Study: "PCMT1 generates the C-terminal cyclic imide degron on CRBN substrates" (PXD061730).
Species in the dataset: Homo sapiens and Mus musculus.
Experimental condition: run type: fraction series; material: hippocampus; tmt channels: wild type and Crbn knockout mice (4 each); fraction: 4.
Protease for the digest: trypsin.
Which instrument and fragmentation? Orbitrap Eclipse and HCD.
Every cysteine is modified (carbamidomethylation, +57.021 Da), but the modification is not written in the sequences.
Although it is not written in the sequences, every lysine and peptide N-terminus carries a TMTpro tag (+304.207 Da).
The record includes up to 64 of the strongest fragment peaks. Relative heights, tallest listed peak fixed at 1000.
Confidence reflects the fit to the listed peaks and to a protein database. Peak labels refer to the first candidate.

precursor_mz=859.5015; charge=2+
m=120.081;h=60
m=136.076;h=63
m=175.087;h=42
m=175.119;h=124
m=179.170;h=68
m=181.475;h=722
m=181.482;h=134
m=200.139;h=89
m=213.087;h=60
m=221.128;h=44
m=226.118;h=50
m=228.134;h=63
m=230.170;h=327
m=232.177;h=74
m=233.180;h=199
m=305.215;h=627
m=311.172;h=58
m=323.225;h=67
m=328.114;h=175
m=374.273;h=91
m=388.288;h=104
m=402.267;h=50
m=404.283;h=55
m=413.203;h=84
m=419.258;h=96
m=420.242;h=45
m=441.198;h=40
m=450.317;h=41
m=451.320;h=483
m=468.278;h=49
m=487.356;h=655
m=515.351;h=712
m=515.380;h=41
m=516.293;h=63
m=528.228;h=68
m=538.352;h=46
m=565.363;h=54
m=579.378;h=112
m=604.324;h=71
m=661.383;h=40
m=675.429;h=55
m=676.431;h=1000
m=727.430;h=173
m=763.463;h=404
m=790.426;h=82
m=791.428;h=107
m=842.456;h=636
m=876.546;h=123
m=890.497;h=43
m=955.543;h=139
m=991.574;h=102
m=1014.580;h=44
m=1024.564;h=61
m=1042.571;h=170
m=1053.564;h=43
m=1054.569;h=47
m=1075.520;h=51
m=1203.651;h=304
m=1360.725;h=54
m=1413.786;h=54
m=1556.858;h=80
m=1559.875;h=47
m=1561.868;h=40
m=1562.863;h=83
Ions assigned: 451.320 -> y1 +K; 579.378 -> y2 +Q; 676.431 -> y3 +P; 763.463 -> y4 +S; 876.546 -> y5 +I; 991.574 -> y6 +D; 1203.651 -> y8 +PD; 402.267 -> b1 +P; 515.351 -> b2 +L; 727.430 -> b4 +PD; 842.456 -> b5 +D; 955.543 -> b6 +I; 1042.571 -> b7 +S; 1024.564 -> b7-H2O; 374.273 -> a1; 487.356 -> a2; 1014.580 -> a7; 213.087 -> internal-PD; 226.118 -> internal-PQ; 328.114 -> internal-PDD; 413.203 -> internal-DISP; 441.198 -> internal-LPDD; 528.228 -> internal-PDDIS; 305.215 -> whole tag
Leading candidate: PLPDDISPQK (confidence 0.99)
Formula: C65[13C]14H130N14[15N]4O23
Monoisotopic mass: 1716.9907 Da
Precursor error: -1.3 ppm
Bond coverage: 8 of 9
Neutral mass: 1716.988 Da
Residues whose order the peaks leave open: P3-D4